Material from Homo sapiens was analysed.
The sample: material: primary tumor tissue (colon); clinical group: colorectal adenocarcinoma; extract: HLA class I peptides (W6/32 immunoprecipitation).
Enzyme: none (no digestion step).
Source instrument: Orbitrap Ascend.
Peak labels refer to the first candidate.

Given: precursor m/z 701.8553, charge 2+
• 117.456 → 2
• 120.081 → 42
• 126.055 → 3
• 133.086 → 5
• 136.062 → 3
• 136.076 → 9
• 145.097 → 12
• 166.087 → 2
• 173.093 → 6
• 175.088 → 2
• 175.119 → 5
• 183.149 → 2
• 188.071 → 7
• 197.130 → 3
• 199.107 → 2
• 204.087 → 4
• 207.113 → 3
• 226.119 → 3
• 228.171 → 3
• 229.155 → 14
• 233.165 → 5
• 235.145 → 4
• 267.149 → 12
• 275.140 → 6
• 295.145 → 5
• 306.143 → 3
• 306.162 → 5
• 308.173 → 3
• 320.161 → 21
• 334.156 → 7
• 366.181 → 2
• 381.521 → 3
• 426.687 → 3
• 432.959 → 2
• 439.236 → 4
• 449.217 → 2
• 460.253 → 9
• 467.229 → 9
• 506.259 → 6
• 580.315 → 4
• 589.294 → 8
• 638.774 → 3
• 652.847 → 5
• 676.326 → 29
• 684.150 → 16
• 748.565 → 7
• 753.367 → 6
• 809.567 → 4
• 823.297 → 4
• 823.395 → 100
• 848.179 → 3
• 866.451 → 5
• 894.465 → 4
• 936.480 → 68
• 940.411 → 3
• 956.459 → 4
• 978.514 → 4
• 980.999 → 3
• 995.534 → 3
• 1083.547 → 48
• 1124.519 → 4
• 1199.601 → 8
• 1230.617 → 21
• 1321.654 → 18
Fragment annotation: 175.119 [y1], 460.253 [y4], 589.294 [y5], 676.326 [y6], 823.395 [y7], 936.480 [y8], 1083.547 [y9], 1230.617 [y10], 173.093 [b2], 320.161 [b3], 467.229 [b4], 580.315 [b5], 449.217 [b4-H2O], 145.097 [a2], 439.236 [a4], 267.149 [internal-FF-CO], 295.145 [internal-FF], 366.181 [internal-AFF], 120.081 [immonium F]
Peptide call: TAFFIFSEGVER
Estimated confidence: confident
Not ruled out: n/a
Modifications: none; Matched intensity: 65%; Bonds covered: 8 of 11; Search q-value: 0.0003; Protein: Zinc transporter 7 (SLC30A7, Q8NEW0); Residues: 118-129; Precursor neutral mass: 1401.696 Da; Stretches of unproven order: T1-A2, G9-E11